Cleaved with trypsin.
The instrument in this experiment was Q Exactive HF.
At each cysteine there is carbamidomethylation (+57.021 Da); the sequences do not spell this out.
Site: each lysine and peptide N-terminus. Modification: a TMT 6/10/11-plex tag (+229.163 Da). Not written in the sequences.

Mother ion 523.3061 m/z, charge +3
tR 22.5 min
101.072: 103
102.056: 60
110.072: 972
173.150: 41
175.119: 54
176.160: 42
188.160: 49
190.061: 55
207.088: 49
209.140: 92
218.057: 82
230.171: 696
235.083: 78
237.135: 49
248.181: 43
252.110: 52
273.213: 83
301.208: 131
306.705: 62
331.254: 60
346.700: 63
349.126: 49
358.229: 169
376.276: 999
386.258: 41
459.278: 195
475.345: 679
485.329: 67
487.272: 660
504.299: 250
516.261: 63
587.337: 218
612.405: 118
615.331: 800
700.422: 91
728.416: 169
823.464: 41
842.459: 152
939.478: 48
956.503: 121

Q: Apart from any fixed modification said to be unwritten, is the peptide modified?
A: No modifications to list.

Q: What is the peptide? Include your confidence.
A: {"AGEQINNHVK": "99%"}

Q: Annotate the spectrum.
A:
376.276  y1
110.072  imm. H
615.331  b4
230.171  intact tag
475.345  y2
487.272  b3
587.337  a4
459.278  a3
728.416  b5
358.229  b2
842.459  b6
301.208  b1
956.503  b7
612.405  y3
101.072  imm. Q
209.140  int HV-CO
700.422  a5
273.213  a1
306.705  y3^2+
102.056  imm. E
252.110  int NH
237.135  int HV
939.478  b7-NH3
823.464  y5-NH3